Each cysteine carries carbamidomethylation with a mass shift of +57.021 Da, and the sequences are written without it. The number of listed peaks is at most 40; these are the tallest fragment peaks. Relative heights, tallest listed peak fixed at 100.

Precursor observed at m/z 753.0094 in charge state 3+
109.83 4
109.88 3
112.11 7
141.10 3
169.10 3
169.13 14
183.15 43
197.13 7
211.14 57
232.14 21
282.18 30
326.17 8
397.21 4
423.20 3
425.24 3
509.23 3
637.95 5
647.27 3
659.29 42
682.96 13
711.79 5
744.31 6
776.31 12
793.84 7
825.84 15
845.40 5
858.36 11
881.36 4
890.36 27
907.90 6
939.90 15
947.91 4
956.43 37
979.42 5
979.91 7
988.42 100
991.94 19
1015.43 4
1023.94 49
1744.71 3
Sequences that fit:
1. (+26.02)-LAAPVEVEEM(+15.99)EGDNNRNDGR (likely)
Neutral mass: 2256.006 Da
Peak identities: {"y2": 232.14, "y7": 845.40, "y7++": 423.20, "y9++": 509.23, "y11++": 647.27, "y12++": 711.79, "y13++": 776.31, "y14++": 825.84, "y15++": 890.36, "y16++": 939.90, "y17++": 988.42, "y17+++": 659.29, "y18++": 1023.94, "y18+++": 682.96, "b2": 211.14, "b3": 282.18, "y13-CH4SO++": 744.31, "y14-CH4SO++": 793.84, "y15-CH4SO++": 858.36, "y15-H2O++": 881.36, "y16-CH4SO++": 907.90, "y17-CH4SO++": 956.43, "y17-H2O++": 979.42, "y17-NH3++": 979.91, "y18-CH4SO++": 991.94, "y18-NH3++": 1015.43, "a1": 112.11, "a2": 183.15, "internal AP-CO": 141.10, "internal AP": 169.10, "internal PV-CO": 169.13, "internal PV": 197.13, "internal PVE": 326.17, "internal APVE": 397.21, "internal PVEV": 425.24}

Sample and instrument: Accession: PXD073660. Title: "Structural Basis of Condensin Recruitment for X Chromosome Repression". This one is from Caenorhabditis elegans. Sample details: treatment: BS3 cross-linking; dose: 0.5 mM BS3; extract: in-gel trypsin digest of cross-linked bands. The peptides result from digestion with trypsin. For these measurements the instrument was Orbitrap Ascend.